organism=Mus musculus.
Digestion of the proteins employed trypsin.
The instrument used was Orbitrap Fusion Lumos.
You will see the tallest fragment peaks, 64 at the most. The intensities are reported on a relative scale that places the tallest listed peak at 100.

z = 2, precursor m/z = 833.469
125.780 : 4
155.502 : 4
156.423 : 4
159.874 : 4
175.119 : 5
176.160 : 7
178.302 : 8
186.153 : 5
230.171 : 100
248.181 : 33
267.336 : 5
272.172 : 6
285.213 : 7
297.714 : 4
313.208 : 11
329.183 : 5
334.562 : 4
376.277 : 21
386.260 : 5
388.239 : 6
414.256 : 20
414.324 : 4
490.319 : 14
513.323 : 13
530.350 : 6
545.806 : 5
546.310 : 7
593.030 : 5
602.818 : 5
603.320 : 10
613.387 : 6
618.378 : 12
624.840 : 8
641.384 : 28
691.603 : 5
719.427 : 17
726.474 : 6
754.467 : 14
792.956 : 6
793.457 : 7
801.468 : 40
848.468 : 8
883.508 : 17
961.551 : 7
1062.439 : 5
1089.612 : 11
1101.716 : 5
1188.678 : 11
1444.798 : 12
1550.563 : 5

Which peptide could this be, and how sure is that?
[+229.1629]-M[+15.9949]TVQLETQNK[+229.1629] (secure)

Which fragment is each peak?
230.17 intact tag, 801.47 parent-CH4SO^2, 641.38 b4-CH4SO, 376.28 y1, 414.26 b2-CH4SO, 883.51 b6-CH4SO, 719.43 y4, 490.32 y2, 754.47 b5-CH4SO, 513.32 b3-CH4SO, 618.38 y3, 1089.61 y7, 1188.68 y8, 848.47 y5, 961.55 y6

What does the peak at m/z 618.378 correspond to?
What appears at m/z 618.378 is y3, namely the last 3 residues (QNK), charge 1+.